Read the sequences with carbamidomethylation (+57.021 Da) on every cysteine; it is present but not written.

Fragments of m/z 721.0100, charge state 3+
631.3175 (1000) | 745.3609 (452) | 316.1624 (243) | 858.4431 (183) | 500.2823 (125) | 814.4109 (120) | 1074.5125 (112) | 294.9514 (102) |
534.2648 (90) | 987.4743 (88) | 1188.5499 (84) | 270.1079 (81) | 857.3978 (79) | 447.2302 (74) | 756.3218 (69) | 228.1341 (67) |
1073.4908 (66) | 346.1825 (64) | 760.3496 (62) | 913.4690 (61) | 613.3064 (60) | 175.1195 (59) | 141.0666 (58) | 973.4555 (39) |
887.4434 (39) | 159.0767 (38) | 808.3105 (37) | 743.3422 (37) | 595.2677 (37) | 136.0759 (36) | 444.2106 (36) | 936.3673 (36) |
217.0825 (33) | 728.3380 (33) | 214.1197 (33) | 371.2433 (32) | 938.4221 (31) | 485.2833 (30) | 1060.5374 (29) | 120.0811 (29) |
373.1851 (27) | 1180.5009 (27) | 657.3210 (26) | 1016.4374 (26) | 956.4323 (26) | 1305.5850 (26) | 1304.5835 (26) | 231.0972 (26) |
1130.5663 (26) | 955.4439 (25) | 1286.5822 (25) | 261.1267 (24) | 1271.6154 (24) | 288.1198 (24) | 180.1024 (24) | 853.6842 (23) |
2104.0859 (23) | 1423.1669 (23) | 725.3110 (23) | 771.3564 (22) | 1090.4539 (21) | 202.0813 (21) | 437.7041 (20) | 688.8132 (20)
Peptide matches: {"GTETGSNINVNSELNPSTGNR": "99%"}
Chemical formula: C85H141N29O37 | Matched intensity: 65% | Backbone bonds with an ion: 12 of 20 | Protein's organism: Homo sapiens | Neutral mass: 2160.008 Da
Peak identities: {"y1+": 175.1195, "y3+": 346.1825, "y4+": 447.2302, "y5+": 534.2648, "y6+": 631.3175, "y6++": 316.1624, "y7+": 745.3609, "y7++": 373.1851, "y8+": 858.4431, "y10+": 1074.5125, "b2+": 159.0767, "b3+": 288.1198, "b8+": 760.3496, "b10+": 973.4555, "y6-H2O+": 613.3064, "y7-NH3+": 728.3380, "b2-H2O+": 141.0666, "b3-H2O+": 270.1079, "b10-H2O+": 955.4439, "b10-NH3+": 956.4323, "internal SN": 202.0813, "internal NV": 214.1197, "internal SE": 217.0825, "internal NI": 228.1341, "internal TE": 231.0972, "internal NSEL": 444.2106}

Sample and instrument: Sample: Homo sapiens. MS/MS fragmentation: HCD.